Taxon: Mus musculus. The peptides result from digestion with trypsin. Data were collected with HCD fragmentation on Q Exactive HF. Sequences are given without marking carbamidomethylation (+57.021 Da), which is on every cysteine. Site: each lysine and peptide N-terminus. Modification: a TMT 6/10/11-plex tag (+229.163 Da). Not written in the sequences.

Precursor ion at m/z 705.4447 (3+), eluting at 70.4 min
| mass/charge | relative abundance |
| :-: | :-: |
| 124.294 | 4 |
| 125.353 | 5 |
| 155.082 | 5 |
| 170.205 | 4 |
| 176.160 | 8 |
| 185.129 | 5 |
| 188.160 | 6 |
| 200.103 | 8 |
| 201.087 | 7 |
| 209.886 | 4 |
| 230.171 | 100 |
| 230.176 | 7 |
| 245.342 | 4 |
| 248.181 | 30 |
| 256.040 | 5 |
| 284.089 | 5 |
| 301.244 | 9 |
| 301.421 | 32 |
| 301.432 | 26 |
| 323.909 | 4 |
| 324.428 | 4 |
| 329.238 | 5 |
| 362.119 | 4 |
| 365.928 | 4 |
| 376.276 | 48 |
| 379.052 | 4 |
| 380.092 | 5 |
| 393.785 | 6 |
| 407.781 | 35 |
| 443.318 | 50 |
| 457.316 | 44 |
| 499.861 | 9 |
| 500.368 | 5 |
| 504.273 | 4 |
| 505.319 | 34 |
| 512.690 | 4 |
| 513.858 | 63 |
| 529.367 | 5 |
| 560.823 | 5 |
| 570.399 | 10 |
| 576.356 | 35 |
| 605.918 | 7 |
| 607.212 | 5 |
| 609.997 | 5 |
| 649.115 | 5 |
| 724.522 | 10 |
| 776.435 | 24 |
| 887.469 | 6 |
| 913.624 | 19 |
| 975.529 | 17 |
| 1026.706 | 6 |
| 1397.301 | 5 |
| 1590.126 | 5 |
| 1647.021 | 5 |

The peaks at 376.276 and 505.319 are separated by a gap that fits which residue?
The observed gap, 129.043, agrees with the residue mass of glutamate (E), 129.043.

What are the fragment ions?
y1 376.276
y2 505.319
y3 576.356
y5 776.435
y7 975.529
b1 329.238
b3++ 407.781
b4 913.624
b4++ 457.316
b5 1026.706
b5++ 513.858
b6++ 570.399
b7++ 605.918
y6-NH3 887.469
a1 301.244
int LA 185.129
int AQ 200.103
int AE 201.087
tag ion 230.171

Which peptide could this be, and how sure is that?
VKQVLLAQAEAEK
Match probability: 99%

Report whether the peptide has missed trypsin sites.
The sequence shows 1: after K2.